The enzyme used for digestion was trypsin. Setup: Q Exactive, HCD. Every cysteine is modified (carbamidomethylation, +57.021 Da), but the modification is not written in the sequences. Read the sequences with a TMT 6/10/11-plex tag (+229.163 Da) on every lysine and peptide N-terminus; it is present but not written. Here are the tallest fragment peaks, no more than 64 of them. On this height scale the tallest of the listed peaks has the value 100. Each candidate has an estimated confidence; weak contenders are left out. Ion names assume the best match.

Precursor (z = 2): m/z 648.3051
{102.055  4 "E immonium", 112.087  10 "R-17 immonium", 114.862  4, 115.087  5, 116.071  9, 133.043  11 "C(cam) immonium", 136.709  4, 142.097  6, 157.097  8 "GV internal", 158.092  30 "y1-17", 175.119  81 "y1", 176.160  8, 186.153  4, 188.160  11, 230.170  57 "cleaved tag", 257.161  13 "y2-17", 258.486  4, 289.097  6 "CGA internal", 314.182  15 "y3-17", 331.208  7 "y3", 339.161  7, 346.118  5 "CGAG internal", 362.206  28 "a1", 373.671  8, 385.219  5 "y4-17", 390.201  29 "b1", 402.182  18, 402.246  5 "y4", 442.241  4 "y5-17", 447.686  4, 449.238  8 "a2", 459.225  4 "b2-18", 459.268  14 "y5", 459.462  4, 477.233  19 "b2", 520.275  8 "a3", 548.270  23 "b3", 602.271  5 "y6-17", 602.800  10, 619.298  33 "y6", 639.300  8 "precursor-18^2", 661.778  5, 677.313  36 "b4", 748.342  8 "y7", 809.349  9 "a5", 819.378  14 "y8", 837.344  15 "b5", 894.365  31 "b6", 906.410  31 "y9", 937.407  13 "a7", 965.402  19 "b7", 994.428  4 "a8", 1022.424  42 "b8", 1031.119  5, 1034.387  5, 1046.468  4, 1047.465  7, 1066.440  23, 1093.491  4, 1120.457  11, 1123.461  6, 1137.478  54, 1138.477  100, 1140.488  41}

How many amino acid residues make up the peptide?
10 amino acid residues.

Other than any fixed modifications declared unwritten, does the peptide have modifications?
No, there is none to report.

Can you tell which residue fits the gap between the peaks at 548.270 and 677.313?
For a gap of 129.043, the match is glutamate (E), with residue mass 129.043.

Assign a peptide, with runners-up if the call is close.
CSAECGAGVR
Posterior probability: 99%

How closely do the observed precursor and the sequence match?
Compared with the calculated m/z (648.3053), the error amounts to -0.3 ppm.

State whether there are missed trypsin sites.
No missed sites.